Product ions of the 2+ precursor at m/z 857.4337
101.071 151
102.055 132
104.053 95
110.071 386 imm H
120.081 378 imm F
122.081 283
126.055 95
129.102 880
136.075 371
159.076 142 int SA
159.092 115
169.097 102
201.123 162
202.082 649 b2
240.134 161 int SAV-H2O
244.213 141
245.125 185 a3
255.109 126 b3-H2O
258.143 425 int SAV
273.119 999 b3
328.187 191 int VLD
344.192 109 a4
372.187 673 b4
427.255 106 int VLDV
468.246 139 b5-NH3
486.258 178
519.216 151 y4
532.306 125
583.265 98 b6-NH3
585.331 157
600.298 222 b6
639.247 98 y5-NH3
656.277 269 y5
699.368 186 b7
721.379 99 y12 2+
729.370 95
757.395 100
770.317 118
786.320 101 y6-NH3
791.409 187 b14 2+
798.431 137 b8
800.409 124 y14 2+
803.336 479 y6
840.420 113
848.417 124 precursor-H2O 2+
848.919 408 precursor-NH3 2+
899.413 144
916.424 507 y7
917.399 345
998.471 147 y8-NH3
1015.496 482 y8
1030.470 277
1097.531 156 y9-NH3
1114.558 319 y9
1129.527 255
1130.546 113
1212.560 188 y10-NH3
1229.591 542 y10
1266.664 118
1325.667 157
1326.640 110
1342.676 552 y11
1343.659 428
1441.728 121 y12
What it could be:
  NSAVLDVVIFHRDDN 0.99
Modifications: none; Elemental formula: C74H116N22O25; Calculated mass: 1712.8482 Da; Precursor mass error: +2.7 ppm; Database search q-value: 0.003; Protein's organism: Diaphorina citri; Order taken from the database: R12-D14

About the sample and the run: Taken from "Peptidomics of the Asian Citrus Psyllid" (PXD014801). The specimen is from Diaphorina citri. Enzyme: none (no digestion step). The instrument used was Orbitrap Fusion Lumos.